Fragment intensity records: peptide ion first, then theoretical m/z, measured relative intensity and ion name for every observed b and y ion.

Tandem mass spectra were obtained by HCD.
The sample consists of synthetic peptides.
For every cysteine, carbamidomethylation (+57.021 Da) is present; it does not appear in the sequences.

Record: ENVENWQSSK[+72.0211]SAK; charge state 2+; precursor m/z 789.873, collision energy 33
147.113 40 y1
218.150 12 y2
244.093 100 b2
305.182 36 y3
343.161 34 b3
505.298 22 y4
592.330 24 y5
679.362 70 y6
807.421 51 y7
993.500 54 y8
1107.543 55 y9
1236.585 42 y10

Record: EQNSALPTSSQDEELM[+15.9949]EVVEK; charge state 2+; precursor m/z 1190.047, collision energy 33
147.113 13 y1
258.108 38 b2
276.155 9 y2
372.151 15 b3
375.224 26 y3
459.183 11 b4
474.292 15 y4
530.221 37 b5
603.335 19 y5
643.305 17 b6
750.370 23 y6
863.454 18 y7
868.898 17 y15++
992.497 11 y8
1121.539 18 y9
1236.566 14 y10
1451.657 11 y12
1736.789 100 y15

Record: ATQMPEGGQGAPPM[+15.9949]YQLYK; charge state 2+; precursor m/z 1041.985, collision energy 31
147.113 11 y1
173.092 2 b2
301.151 99 b3
310.176 13 y2
423.260 6 y3
432.191 23 b4
529.244 5 b5
551.319 5 y4
658.286 13 b6
713.345 5 y13++
715.308 4 b7
772.329 4 b8
826.393 35 y15++
861.417 4 y6
891.913 6 y16++
900.388 7 b9
957.409 9 b10
958.470 8 y7
1006.466 5 y18++
1028.447 13 b11
1055.523 100 y8
1126.560 12 y9
1183.582 30 y10
1222.552 3 b13
1311.640 1 y11
1369.588 2 b14
1425.683 16 y13
1554.726 2 y14
1651.778 24 y15

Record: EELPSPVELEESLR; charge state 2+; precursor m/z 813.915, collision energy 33
175.119 11 y1
259.092 52 b2
288.203 2 y2
372.177 4 b3
375.235 6 y3
504.278 9 y4
536.288 42 y9++
579.804 6 y10++
628.330 11 y11++
633.320 12 y5
684.872 3 y12++
746.404 17 y6
752.383 1 b7
875.447 33 y7
881.425 2 b8
974.515 11 y8
1071.568 63 y9
1158.600 24 y10
1255.653 100 y11
1368.737 3 y12

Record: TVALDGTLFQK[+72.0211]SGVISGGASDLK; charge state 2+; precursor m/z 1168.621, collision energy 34
147.113 53 y1
260.197 100 y2
272.160 77 b3
500.271 73 b5
557.293 63 b6
1390.721 94 b13
1489.790 37 b14
1689.906 34 b16

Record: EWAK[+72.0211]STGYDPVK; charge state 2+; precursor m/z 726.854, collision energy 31
147.113 34 y1
246.181 6 y2
316.129 22 b2
343.234 91 y3
387.166 9 b3
390.200 1 y7++
458.261 21 y4
498.227 1 b8++
533.774 2 y9++
587.282 3 b4
621.324 6 y5
662.333 3 y11++
674.314 1 b5
678.346 25 y6
779.393 33 y7
866.425 100 y8
1066.542 24 y9
1110.474 1 b9
1137.579 43 y10

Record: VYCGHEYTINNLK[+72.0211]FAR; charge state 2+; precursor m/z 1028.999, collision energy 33
175.119 25 y1
246.156 11 y2
263.139 13 b2
393.224 16 y3
480.191 6 b4
593.341 19 y4
706.425 8 y5
789.407 21 y12++
817.918 5 y13++
820.468 14 y6
934.510 56 y7
1047.595 34 y8
1148.642 70 y9
1311.706 100 y10
1440.748 76 y11
1577.807 9 y12
1634.828 20 y13

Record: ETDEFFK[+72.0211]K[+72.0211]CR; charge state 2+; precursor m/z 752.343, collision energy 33
175.119 100 y1
231.098 18 b2
346.124 44 b3
475.167 18 b4
622.235 11 b5
735.382 15 y4